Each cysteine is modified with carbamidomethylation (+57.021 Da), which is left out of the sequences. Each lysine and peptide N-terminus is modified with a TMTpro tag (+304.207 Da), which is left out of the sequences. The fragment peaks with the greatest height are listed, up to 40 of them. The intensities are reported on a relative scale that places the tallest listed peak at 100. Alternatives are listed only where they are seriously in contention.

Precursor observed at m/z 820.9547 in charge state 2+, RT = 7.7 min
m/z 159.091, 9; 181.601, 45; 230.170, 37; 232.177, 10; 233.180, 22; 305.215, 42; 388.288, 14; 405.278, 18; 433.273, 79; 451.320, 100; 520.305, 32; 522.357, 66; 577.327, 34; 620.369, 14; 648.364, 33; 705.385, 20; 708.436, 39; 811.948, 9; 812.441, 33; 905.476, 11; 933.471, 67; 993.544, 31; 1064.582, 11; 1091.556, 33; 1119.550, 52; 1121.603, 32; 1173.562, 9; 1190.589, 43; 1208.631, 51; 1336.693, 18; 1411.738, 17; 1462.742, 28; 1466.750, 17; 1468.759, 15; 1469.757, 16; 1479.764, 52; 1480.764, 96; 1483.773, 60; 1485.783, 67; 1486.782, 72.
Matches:
  QSGAGNNWAK (secure, 99%)
Mods: only the fixed ones
Elemental formula: C59[13C]14H115N17[15N]4O21
Calculated monoisotopic mass: 1639.8927 Da
Share of listed intensity explained: 60%
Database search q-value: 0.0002
Order not shown by the fragments: none
Identified fragments:
451.320: y1
522.357: y2
708.436: y3
993.544: y6
1064.582: y7
1121.603: y8
1208.631: y9
433.273: b1
520.305: b2
577.327: b3
648.364: b4
705.385: b5
933.471: b7
1119.550: b8
1190.589: b9
1173.562: b9-NH3
405.278: a1
620.369: a4
905.476: a7
1091.556: a8
811.948: parent-H2O^2
812.441: parent-NH3^2
159.091: Imm-W
305.215: tag ion

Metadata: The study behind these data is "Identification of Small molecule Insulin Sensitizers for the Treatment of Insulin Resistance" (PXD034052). The material is from Mus musculus. Conditions of this sample: multiplex: pooled TMTpro-16plex channels of mixed experimental conditions. Digestion of the proteins employed trypsin. Peptides were fragmented with HCD and the spectra were recorded on Orbitrap Eclipse.